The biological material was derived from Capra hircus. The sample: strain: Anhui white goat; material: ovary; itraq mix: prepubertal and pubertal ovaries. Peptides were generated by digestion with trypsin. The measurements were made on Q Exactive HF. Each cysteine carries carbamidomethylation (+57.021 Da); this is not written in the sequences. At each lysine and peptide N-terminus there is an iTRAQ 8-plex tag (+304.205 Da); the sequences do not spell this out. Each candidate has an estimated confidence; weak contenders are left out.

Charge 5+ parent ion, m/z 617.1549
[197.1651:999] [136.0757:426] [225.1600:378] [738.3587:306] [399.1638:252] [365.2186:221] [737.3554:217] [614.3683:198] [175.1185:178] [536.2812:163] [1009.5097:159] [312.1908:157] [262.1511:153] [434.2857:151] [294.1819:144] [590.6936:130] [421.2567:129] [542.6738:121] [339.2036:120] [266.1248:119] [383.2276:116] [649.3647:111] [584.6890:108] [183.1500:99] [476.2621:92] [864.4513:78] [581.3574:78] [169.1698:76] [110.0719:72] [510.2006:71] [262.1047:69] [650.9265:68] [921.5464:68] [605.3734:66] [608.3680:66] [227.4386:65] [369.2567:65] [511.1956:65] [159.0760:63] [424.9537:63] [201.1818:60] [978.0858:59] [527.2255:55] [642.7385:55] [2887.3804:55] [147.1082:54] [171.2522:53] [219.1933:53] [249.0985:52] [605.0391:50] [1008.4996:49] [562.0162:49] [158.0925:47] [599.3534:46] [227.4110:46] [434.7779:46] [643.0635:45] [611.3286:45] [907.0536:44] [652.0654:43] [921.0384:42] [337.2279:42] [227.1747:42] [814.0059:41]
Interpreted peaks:
Y immonium 136.0757
b9^3+ 614.3683
y1 175.1185
y4 536.2812
b3^3+ 434.2857
b8^3+ 590.6936
y3 421.2567
b6^3+ 542.6738
y5 649.3647
y8 864.4513
b3^2+ 650.9265
b9^2+ isotope 921.5464
b1^2+ 369.2567
y1-17 158.0925
b2^2+ 434.7779
b10^3+ 652.0654
b9^2+ 921.0384
Candidate: KMKPLDGSALYTGSALDFVR
Assignment confidence: 99%
PTMs: only the fixed ones; Monoisotopic mass: 3080.7461 Da; Precursor mass error: -2.6 ppm; Matched intensity: 28%; Backbone bonds with an ion: 12 of 19; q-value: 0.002